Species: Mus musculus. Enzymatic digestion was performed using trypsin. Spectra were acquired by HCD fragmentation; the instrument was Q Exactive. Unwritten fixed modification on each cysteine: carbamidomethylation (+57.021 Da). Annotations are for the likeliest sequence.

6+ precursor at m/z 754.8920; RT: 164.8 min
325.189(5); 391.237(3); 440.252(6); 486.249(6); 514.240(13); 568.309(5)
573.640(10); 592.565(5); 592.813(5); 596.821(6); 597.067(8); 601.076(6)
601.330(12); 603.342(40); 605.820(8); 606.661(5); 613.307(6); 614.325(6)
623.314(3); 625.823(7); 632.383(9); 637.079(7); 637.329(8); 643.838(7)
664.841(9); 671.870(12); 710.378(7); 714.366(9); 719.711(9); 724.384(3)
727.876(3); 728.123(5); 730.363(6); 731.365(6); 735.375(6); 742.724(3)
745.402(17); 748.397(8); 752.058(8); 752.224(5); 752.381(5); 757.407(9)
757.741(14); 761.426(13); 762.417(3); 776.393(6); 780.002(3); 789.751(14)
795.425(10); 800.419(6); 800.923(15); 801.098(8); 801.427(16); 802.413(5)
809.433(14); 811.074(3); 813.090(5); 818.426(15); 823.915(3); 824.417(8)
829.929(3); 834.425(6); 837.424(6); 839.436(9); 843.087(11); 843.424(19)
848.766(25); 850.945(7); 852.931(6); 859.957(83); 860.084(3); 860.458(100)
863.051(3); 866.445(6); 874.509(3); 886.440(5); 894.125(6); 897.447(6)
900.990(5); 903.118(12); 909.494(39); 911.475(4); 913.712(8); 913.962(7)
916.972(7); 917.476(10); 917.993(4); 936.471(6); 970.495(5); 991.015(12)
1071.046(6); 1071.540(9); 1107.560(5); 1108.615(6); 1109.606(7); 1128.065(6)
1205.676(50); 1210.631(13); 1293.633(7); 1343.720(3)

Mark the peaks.
391.237: y3 +MLK | 632.383: y5 +IQ | 761.426: y6 +E | 874.509: y7 +I | 1108.615: y9 +PH | 1205.676: y10 +P | 603.342: y10++ | 671.870: y11++ +H | 745.402: y12++ +F | 809.433: y13++ +Q | 859.957: y14++ +T | 573.640: y14+++ | 909.494: y15++ +V | 606.661: y15+++ | 991.015: y16++ +Y | 1071.046: y17++ +C | 714.366: y17+++ | 1128.065: y18++ +N | 752.381: y18+++ | 440.252: b4 | 568.309: b5 +Q | 917.476: b8 +VYS | 1210.631: b10 +RH | 605.820: b10++ | 824.417: b14++ | 852.931: b15++ +G | 916.972: b16++ +K | 719.711: b19+++ +PNI | 757.407: b20+++ +L | 795.425: b21+++ +N | 848.766: b22+++ +C | 903.118: b23+++ +Y | 800.419: y13-H2O++ | 800.923: y13-NH3++ | 850.945: y14-H2O++ | 900.990: y15-NH3++ | 596.821: b10-H2O++ | 752.058: precursor-NH3^6 | 325.189: PNI internal | 514.240: TQFH internal | 623.314: PPENGK internal | 752.224: precursor-NH3^6 13C | 757.741: b20+++ 13C | 801.427: y13-NH3++ 13C | 860.458: y14++ 13C | 1071.540: y17++ 13C

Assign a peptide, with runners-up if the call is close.
* TPQIQVYSRHPPENGKPNILNCYVTQFHPPHIEIQMLK (prob. 99%)